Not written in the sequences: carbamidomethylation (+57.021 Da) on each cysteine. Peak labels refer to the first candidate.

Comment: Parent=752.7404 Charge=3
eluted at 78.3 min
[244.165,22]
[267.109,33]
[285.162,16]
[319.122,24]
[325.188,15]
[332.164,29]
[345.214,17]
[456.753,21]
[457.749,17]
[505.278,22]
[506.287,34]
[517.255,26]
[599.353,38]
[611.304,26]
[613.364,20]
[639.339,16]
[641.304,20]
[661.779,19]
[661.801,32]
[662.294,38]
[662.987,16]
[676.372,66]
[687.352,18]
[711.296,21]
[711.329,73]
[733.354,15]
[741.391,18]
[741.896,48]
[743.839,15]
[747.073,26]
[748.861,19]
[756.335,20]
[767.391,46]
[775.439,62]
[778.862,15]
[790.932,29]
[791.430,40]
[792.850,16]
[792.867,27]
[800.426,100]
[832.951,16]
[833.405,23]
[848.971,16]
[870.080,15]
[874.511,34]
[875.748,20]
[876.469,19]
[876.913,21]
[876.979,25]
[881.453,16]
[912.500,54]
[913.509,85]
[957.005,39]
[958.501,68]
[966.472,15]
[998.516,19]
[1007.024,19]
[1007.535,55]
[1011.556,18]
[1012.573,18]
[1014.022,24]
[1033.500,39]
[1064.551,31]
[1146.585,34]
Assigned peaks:
244.17  y2 +PK
345.21  y3 +T
676.37  y6 +TMV
775.44  y7 +V
912.50  y8 +H
456.75  y8++
1011.56  y9 +V
506.29  y9++
876.47  y16++
1007.54  y18++ +VY
1064.55  y19++ +N
505.28  b4
1033.50  b9
517.26  b9++
1146.59  b10 +L
741.39  b13++ +VVH
790.93  b14++ +V
1007.02  b18++
325.19  b3-NH3
832.95  b15-NH3++
998.52  b18-NH3++
747.07  parent-NH3+++
332.16  internal VTM
791.43  b14++ 13C
Candidate sequences:
#1 KNVYGNIEDLVVHVTMVTPK (prob. 99%)
Modifications: none | Chemical formula: C101H166N26O30S | Share of listed intensity explained: 39% | Cleavages seen: 11 of 19 | Precursor neutral mass: 2255.199 Da

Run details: The sample was obtained from Adineta vaga. Conditions of this sample: material: whole animal soluble protein extract. The protein sample was treated with trypsin for digestion. The instrument in this experiment was timsTOF Pro.